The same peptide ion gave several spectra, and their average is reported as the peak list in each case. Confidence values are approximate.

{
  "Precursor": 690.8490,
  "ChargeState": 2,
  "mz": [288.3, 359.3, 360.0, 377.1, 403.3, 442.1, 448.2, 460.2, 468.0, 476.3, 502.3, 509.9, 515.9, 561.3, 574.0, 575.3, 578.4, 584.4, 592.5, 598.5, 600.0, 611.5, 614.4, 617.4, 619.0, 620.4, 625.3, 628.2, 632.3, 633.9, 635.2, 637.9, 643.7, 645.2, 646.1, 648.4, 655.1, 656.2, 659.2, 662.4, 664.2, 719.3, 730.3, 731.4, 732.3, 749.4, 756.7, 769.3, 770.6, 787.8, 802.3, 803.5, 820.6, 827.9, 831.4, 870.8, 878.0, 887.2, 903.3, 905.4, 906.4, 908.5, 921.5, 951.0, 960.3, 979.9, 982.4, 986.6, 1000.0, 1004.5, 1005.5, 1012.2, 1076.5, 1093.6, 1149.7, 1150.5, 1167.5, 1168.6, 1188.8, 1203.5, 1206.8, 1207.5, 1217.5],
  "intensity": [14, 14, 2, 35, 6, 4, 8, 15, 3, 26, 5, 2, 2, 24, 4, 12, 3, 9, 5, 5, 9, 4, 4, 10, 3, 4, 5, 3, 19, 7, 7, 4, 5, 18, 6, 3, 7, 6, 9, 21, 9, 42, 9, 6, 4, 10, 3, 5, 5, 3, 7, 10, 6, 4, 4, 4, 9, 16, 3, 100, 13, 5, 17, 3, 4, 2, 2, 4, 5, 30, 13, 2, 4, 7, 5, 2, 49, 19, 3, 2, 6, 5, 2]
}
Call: NVYVWSATGDLR
How sure: high
Modified residues: none
Molecular formula: C62H93N17O19
Theoretical neutral mass: 1379.6834 Da
Explained intensity: 69%
Protein's organism: Schizosaccharomyces pombe
Fragment assignments:
  905.4 y8
  1167.5 y10
  719.3 y7
  377.1 b3
  1004.5 y9
  476.3 b4
  561.3 y5
  662.4 b5
  1168.6 y10+i
  632.3 y6
  645.2 b5-17
  921.5 b8
  460.2 y4
  288.3 y2
  359.3 b3-18
  1005.5 y9+i
  906.4 y8+i
  575.3 y10-18^2
  749.4 b6
  803.5 b7-17
  584.4 y10^2
  448.2 a4
  1093.6 b10
  802.3 b7-18
  403.3 y3
  646.1 b5-17+i
  1149.7 y10-18
  1076.5 b10-17
  986.6 y9-18
  614.4 y6-18

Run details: The sample is from Schizosaccharomyces pombe. Fragmentation mode: CID. Fragment tolerance: 0.5 m/z.